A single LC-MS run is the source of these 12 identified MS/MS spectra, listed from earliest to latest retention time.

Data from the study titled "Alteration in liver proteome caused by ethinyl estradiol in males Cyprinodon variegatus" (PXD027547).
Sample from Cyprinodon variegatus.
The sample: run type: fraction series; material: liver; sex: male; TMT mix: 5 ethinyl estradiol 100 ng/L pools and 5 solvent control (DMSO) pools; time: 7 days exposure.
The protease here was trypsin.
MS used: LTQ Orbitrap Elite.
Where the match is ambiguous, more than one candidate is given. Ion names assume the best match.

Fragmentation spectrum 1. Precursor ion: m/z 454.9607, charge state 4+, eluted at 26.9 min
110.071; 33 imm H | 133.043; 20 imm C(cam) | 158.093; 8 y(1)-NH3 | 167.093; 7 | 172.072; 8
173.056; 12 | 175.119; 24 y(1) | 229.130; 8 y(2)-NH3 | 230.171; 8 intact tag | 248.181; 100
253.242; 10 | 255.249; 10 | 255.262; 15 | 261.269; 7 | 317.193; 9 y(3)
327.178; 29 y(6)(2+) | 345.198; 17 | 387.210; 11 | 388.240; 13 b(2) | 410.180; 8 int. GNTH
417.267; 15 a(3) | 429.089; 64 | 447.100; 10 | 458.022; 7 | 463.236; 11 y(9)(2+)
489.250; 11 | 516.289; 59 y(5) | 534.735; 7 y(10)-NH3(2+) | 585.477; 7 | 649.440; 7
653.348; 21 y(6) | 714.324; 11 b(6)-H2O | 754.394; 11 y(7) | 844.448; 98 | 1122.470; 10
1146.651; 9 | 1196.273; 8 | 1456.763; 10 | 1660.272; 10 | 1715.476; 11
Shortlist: {"[TMT6plex]-ASGDGDC[Carbamidomethyl]GNTHAQAAR": "90%"}
PTMs: a TMT 6/10/11-plex tag on the N-terminus and carbamidomethylation on C7; Elemental formula: C67[13C]4H114N25[15N]O28S; Cleavages seen: 7 of 15; Organism: Cyprinodon variegatus; Stretches of unproven order: A1-S2, G3-C7, G8-N9, A12-Q13

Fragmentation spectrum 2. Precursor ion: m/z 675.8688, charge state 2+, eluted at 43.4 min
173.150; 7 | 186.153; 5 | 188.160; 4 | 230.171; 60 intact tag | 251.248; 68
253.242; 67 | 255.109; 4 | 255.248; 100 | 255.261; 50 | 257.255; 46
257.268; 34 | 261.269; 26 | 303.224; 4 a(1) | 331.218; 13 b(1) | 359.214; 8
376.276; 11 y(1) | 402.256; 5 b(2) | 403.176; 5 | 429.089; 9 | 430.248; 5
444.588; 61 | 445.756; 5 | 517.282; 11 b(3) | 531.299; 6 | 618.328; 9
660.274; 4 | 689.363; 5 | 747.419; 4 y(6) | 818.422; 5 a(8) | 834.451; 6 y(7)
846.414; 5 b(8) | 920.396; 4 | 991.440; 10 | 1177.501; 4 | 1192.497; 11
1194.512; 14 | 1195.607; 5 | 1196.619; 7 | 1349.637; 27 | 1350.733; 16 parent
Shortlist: {"[TMT6plex]-TADSGGGAEK[TMT6plex]": "90%"}
PTMs: a TMT 6/10/11-plex tag on the N-terminus and a TMT 6/10/11-plex tag on K10; Elemental formula: C50[13C]8H97N13[15N]2O21; Cleavages seen: 6 of 9; Stretches of unproven order: G5-A8

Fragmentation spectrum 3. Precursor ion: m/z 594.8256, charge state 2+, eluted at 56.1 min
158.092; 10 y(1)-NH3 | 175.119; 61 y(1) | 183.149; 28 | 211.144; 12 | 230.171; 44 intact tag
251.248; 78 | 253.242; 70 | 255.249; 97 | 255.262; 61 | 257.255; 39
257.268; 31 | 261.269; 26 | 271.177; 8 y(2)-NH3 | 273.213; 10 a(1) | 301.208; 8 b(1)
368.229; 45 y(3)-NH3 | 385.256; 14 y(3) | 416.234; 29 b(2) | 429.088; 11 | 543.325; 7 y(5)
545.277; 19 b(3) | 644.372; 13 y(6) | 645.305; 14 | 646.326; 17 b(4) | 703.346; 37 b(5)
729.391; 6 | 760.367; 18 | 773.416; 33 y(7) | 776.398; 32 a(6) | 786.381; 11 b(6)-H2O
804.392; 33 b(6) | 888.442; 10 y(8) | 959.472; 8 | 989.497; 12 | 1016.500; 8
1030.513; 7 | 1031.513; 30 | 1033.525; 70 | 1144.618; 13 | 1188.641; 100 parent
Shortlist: {"[TMT6plex]-ADETGTPIR": "99%"}
PTMs: a TMT 6/10/11-plex tag on the N-terminus; Elemental formula: C47[13C]4H86N13[15N]O18; Cleavages seen: 7 of 8; Stretches of unproven order: P7-I8

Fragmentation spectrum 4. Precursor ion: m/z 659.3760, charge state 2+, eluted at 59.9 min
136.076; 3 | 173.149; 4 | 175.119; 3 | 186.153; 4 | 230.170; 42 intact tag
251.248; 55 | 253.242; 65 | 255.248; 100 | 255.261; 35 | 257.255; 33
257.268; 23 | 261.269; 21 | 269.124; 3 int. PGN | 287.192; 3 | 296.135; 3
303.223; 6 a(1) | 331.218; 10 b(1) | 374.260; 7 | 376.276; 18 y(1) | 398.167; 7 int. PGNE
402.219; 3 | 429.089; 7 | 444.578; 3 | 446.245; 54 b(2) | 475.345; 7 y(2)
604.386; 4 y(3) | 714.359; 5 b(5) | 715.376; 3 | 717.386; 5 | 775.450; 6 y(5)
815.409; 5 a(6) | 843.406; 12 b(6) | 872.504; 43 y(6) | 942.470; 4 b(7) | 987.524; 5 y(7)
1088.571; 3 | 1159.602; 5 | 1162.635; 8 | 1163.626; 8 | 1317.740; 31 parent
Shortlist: {"[TMT6plex]-TDPGNEVK[TMT6plex]": "99%"}
PTMs: a TMT 6/10/11-plex tag on the N-terminus and a TMT 6/10/11-plex tag on K8; Elemental formula: C51[13C]8H98N12[15N]2O19; Cleavages seen: 6 of 7; Organism: Cyprinodon variegatus; Stretches of unproven order: G4-N5

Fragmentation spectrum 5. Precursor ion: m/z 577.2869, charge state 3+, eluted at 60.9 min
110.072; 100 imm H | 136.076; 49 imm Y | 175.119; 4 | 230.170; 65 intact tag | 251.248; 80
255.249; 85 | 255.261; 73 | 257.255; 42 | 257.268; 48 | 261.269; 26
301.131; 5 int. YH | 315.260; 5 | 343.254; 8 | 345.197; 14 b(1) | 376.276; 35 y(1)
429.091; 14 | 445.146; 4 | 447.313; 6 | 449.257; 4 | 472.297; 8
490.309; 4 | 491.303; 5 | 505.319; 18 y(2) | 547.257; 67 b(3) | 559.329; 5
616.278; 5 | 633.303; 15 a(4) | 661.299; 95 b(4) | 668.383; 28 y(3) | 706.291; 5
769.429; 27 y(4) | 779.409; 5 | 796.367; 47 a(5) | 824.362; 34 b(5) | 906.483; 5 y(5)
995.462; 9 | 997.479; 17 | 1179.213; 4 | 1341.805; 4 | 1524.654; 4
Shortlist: {"[TMT6plex]-DSDNYHTYEK[TMT6plex]": "99%"}
PTMs: a TMT 6/10/11-plex tag on the N-terminus and a TMT 6/10/11-plex tag on K10; Elemental formula: C70[13C]8H114N16[15N]2O26; Cleavages seen: 8 of 9; Organism: Cyprinodon variegatus; Stretches of unproven order: S2-D3

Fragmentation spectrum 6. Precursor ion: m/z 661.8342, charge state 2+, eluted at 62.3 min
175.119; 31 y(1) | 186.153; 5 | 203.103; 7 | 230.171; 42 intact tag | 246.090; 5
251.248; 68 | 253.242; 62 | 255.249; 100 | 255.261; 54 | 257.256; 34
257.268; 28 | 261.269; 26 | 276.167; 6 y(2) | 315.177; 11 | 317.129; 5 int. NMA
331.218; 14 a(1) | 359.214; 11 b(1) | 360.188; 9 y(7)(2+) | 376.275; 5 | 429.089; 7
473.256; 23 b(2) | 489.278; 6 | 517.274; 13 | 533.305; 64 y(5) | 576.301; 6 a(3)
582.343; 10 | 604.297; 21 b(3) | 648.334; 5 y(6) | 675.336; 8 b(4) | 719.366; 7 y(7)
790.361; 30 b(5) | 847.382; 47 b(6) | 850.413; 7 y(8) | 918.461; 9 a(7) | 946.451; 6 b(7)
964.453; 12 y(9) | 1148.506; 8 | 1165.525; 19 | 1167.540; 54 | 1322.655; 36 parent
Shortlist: {"[TMT6plex]-ENMADGVTTR": "99%"}
PTMs: a TMT 6/10/11-plex tag on the N-terminus; Elemental formula: C50[13C]4H92N15[15N]O20S; Cleavages seen: 9 of 9; Organism: Cyprinodon variegatus; Stretches of unproven order: none

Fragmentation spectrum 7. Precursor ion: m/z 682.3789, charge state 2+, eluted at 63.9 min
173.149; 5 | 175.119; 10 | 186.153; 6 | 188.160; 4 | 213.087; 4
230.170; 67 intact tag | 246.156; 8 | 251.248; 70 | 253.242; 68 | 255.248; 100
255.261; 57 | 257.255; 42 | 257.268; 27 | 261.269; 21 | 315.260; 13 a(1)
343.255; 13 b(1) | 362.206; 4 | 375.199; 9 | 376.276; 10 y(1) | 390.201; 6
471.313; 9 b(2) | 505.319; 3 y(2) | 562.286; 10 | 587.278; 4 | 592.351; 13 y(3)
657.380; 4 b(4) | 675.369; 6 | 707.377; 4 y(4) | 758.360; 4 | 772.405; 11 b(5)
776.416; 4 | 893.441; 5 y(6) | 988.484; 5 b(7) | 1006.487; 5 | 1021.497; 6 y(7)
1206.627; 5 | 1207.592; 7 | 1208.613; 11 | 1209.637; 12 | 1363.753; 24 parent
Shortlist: {"[TMT6plex]-LQGEDSEK[TMT6plex]": "90%"}
PTMs: a TMT 6/10/11-plex tag on the N-terminus and a TMT 6/10/11-plex tag on K8; Elemental formula: C52[13C]8H100N12[15N]2O21; Cleavages seen: 6 of 7; Stretches of unproven order: G3-E4
Probably co-isolated: [TMT6plex]-C[Carbamidomethyl]ATITPDEAR, 2+, precursor 681.85. Ions: 175.119 -> y(1), 246.156 -> y(2), 375.199 -> y(3), 562.286 -> b(3), 587.278 -> y(5), 675.369 -> b(4), 776.416 -> b(5)

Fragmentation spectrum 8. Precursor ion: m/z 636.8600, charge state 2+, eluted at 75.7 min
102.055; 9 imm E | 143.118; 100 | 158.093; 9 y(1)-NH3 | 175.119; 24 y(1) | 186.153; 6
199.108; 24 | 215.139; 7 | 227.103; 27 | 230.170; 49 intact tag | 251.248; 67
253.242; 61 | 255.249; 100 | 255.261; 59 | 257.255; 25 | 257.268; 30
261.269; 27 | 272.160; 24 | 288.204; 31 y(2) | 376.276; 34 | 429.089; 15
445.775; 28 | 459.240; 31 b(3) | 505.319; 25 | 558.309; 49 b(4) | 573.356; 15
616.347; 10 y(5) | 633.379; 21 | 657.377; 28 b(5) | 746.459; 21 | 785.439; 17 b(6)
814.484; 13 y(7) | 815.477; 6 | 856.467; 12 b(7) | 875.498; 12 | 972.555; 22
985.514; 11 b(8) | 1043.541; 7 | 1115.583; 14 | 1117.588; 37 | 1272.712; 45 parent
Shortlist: {"[TMT6plex]-GGDVVQAEIR": "99%"}
PTMs: a TMT 6/10/11-plex tag on the N-terminus; Elemental formula: C51[13C]4H94N15[15N]O18; Cleavages seen: 7 of 9; Organism: Cyprinodon variegatus; Stretches of unproven order: G1-D3

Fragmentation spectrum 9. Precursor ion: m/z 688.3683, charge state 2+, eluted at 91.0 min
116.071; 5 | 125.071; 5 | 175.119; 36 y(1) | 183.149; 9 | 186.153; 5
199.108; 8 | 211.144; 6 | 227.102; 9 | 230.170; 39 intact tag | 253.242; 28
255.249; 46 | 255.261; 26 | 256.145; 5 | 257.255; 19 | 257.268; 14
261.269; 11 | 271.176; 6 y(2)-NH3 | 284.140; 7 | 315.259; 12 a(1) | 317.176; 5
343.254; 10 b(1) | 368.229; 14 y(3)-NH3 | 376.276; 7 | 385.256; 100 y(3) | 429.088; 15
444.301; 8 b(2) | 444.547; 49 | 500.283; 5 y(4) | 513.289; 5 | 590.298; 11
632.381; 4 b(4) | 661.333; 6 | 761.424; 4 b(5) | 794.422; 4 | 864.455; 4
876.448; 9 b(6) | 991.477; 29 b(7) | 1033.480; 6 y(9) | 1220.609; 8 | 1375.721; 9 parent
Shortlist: {"[TMT6plex]-LTSTEDDPLR": "99%"}
PTMs: a TMT 6/10/11-plex tag on the N-terminus; Elemental formula: C55[13C]4H99N14[15N]O22; Cleavages seen: 7 of 9; Stretches of unproven order: S3-T4, P8-L9

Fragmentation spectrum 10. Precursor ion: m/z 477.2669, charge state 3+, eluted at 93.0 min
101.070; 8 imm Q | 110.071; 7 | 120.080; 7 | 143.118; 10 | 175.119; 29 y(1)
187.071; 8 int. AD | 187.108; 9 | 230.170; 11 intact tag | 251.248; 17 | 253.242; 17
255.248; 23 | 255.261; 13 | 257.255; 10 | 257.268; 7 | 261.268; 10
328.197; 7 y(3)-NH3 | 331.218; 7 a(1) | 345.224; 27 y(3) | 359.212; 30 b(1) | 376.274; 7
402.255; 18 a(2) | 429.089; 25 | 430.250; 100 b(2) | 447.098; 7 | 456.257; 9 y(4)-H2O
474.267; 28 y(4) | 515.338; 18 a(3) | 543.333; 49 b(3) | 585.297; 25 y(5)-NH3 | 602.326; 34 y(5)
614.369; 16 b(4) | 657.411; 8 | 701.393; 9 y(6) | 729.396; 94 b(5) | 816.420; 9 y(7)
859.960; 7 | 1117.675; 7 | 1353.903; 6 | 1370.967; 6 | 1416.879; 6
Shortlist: {"[TMT6plex]-EAIADVQEGIR": "99%"}
PTMs: a TMT 6/10/11-plex tag on the N-terminus; Elemental formula: C58[13C]4H105N16[15N]O21; Cleavages seen: 9 of 10; Organism: Cyprinodon variegatus; Stretches of unproven order: G9-I10

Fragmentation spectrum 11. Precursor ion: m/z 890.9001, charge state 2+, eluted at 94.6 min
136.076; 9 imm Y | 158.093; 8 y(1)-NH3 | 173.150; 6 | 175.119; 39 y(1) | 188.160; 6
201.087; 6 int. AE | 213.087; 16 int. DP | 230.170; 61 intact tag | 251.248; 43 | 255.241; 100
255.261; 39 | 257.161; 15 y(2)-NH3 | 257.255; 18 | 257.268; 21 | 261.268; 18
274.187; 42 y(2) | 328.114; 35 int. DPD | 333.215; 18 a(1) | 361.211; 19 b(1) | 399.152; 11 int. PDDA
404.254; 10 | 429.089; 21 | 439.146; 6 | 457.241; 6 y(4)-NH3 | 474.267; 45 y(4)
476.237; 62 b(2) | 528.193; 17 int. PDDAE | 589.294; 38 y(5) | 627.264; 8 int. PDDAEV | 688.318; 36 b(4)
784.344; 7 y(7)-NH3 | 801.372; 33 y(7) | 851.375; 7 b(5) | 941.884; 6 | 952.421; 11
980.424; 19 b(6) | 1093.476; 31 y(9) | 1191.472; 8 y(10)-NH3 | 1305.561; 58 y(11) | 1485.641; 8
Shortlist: {"[TMT6plex]-MDPDYEPDDAEVR": "99%"}
PTMs: a TMT 6/10/11-plex tag on the N-terminus; Elemental formula: C72[13C]4H114N17[15N]O29S; Cleavages seen: 9 of 12; Stretches of unproven order: P3-D4, P7-D8, A10-E11

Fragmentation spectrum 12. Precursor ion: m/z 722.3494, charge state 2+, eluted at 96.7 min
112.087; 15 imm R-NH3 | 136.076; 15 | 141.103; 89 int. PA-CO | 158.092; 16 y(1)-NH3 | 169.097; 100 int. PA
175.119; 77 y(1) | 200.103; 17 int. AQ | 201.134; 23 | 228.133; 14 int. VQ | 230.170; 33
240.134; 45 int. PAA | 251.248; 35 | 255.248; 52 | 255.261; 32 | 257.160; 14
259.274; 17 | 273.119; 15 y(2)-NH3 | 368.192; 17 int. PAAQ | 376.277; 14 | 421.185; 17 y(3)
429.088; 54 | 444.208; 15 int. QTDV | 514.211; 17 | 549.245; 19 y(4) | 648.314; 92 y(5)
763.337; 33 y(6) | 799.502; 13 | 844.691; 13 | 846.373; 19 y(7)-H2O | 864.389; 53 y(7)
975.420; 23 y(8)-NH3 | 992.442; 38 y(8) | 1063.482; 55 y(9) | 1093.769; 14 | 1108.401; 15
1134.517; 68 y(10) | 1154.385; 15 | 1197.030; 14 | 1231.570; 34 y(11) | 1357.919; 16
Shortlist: {"[Acetyl]-AVPAAQTDVQMDR": "99%"}
PTMs: acetylation on the N-terminus; Elemental formula: C59H98N18O22S; Cleavages seen: 10 of 12; Organism: Cyprinodon variegatus; Stretches of unproven order: A1-V2, M11-D12